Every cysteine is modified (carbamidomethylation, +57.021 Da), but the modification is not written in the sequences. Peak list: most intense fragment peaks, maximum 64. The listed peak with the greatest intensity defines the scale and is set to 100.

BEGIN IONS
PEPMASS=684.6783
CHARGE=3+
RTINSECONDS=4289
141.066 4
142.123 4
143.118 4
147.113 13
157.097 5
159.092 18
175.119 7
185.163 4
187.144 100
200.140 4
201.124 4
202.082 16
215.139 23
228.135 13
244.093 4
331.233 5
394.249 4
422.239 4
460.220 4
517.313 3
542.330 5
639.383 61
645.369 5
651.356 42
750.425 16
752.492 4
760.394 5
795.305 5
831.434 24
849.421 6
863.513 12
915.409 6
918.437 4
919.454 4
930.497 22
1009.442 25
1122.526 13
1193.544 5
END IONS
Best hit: TIAERYDCIVADQWALK
Confidence: almost certain
Calculated mass: 2051.0146 Da
Error: -0.8 ppm
Intensity explained: 52%
Backbone bonds with an ion: 9 of 16
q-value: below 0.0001
Residues whose order the peaks leave open: T1-I2, A3-C8, A15-L16
Assignments: y(1) 147.113 | immonium W 159.092 | a(2) 187.144 | b(2) 215.139 | DQ internal 244.093 | y(3) 331.233 | y(4) 517.313 | y(5) 645.369 | y(6) 760.394 | y(7) 831.434 | y(15)++ 919.454 | y(8) 930.497 | b(8) 1009.442 | b(9) 1122.526

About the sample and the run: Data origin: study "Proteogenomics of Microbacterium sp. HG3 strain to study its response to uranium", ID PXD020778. Species sampled: Microbacterium sp. Experimental condition: strain: HG3. Proteolysis was carried out with trypsin. Measured on Q Exactive HF.